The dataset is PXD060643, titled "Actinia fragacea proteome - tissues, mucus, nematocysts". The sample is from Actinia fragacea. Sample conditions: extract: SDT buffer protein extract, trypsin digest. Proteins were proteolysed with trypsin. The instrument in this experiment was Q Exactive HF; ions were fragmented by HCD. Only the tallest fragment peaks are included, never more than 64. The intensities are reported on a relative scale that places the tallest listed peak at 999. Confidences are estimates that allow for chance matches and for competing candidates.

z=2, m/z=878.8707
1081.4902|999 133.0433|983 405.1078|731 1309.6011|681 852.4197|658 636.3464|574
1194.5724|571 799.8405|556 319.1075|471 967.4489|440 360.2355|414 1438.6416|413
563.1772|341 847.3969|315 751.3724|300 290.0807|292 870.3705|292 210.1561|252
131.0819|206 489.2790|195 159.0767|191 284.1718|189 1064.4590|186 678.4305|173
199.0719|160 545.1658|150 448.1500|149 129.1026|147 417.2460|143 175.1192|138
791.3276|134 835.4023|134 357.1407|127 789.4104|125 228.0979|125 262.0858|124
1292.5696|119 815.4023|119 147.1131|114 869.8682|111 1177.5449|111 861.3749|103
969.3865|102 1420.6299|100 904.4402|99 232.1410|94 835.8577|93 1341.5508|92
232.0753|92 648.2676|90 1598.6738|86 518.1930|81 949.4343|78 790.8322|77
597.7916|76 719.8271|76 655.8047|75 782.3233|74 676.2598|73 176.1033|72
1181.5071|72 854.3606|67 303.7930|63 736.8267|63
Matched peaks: 147.1131 [y1]; 360.2355 [y3]; 489.2790 [y4]; 636.3464 [y5]; 751.3724 [y6]; 852.4197 [y7]; 967.4489 [y8]; 1081.4902 [y9]; 1194.5724 [y10]; 597.7916 [y10(2+)]; 1309.6011 [y11]; 1438.6416 [y12]; 719.8271 [y12(2+)]; 1598.6738 [y13]; 799.8405 [y13(2+)]; 159.0767 [b2]; 319.1075 [b3]; 448.1500 [b4]; 563.1772 [b5]; 676.2598 [b6]; 129.1026 [y1-H2O]; 835.4023 [y7-NH3]; 949.4343 [y8-H2O]; 1064.4590 [y9-NH3]; 1177.5449 [y10-NH3]; 1292.5696 [y11-NH3]; 1420.6299 [y12-H2O]; 790.8322 [y13-H2O(2+)]; 791.3276 [y13-NH3(2+)]; 545.1658 [b5-H2O]; 131.0819 [a2]; 648.2676 [a6]; 869.8682 [precursor-H2O(2+)]; 870.3705 [precursor-NH3(2+)]; 232.0753 [internal-AC[Carbamidomethyl]]; 262.0858 [internal-C[Carbamidomethyl]E-CO]; 290.0807 [internal-C[Carbamidomethyl]E]; 405.1078 [internal-C[Carbamidomethyl]ED]; 518.1930 [internal-C[Carbamidomethyl]EDL]; 133.0433 [immonium C(cam)]
Best match: SAC[Carbamidomethyl]EDLNDTDFEGRK (0.90)
Calculated monoisotopic mass: 1755.7370 Da; Mass error: -5.8 ppm; Cleavages seen: 12 of 14; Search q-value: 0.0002; Residues whose order the peaks leave open: S1-A2, G13-R14